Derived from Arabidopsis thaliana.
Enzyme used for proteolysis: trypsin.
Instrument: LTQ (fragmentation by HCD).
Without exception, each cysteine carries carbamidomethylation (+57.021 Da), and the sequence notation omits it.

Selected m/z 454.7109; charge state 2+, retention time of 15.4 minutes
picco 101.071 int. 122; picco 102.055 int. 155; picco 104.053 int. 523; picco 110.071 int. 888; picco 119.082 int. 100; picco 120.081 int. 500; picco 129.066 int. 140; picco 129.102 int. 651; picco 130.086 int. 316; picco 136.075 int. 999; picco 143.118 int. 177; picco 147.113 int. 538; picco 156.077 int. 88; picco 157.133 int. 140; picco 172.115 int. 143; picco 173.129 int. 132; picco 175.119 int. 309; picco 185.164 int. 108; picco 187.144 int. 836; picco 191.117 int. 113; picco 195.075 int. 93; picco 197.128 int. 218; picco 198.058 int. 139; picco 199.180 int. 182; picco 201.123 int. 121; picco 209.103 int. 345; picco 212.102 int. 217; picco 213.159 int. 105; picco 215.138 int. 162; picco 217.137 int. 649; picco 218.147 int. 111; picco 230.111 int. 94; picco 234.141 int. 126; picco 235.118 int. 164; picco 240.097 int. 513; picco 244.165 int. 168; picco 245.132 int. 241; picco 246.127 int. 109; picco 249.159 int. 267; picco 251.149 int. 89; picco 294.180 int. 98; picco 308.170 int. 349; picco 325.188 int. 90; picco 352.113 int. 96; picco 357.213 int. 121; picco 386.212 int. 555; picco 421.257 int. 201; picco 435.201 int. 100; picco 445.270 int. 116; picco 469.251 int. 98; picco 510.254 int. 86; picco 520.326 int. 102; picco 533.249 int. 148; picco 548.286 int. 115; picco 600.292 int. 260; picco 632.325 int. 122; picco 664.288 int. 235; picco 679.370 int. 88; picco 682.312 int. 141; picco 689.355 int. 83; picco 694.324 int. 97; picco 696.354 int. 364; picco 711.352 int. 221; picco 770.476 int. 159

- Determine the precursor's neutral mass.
  Computed: 907.407 Da. Method: (m/z − 1.00728) × 2.

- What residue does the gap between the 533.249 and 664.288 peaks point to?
  Gap 131.039: methionine (M), residue mass 131.040.

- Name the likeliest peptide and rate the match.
  MLMM[+15.9949]PGGR, probability 0.95

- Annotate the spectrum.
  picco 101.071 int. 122 unassigned; picco 102.055 int. 155 unassigned; picco 104.053 int. 523 imm M; picco 110.071 int. 888 unassigned; picco 119.082 int. 100 unassigned; picco 120.081 int. 500 unassigned; picco 129.066 int. 140 unassigned; picco 129.102 int. 651 unassigned; picco 130.086 int. 316 unassigned; picco 136.075 int. 999 unassigned; picco 143.118 int. 177 unassigned; picco 147.113 int. 538 unassigned; picco 156.077 int. 88 unassigned; picco 157.133 int. 140 unassigned; picco 172.115 int. 143 unassigned; picco 173.129 int. 132 unassigned; picco 175.119 int. 309 y1; picco 185.164 int. 108 unassigned; picco 187.144 int. 836 unassigned; picco 191.117 int. 113 unassigned; picco 195.075 int. 93 unassigned; picco 197.128 int. 218 unassigned; picco 198.058 int. 139 unassigned; picco 199.180 int. 182 unassigned; picco 201.123 int. 121 unassigned; picco 209.103 int. 345 unassigned; picco 212.102 int. 217 unassigned; picco 213.159 int. 105 unassigned; picco 215.138 int. 162 unassigned; picco 217.137 int. 649 a2; picco 218.147 int. 111 unassigned; picco 230.111 int. 94 unassigned; picco 234.141 int. 126 unassigned; picco 235.118 int. 164 unassigned; picco 240.097 int. 513 unassigned; picco 244.165 int. 168 unassigned; picco 245.132 int. 241 b2; picco 246.127 int. 109 unassigned; picco 249.159 int. 267 unassigned; picco 251.149 int. 89 unassigned; picco 294.180 int. 98 unassigned; picco 308.170 int. 349 unassigned; picco 325.188 int. 90 unassigned; picco 352.113 int. 96 unassigned; picco 357.213 int. 121 unassigned; picco 386.212 int. 555 y4; picco 421.257 int. 201 unassigned; picco 435.201 int. 100 unassigned; picco 445.270 int. 116 unassigned; picco 469.251 int. 98 y5-CH4SO; picco 510.254 int. 86 unassigned; picco 520.326 int. 102 unassigned; picco 533.249 int. 148 y5; picco 548.286 int. 115 unassigned; picco 600.292 int. 260 y6-CH4SO; picco 632.325 int. 122 unassigned; picco 664.288 int. 235 y6; picco 679.370 int. 88 unassigned; picco 682.312 int. 141 unassigned; picco 689.355 int. 83 unassigned; picco 694.324 int. 97 unassigned; picco 696.354 int. 364 unassigned; picco 711.352 int. 221 unassigned; picco 770.476 int. 159 unassigned

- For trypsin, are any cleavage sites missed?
  The peptide contains none.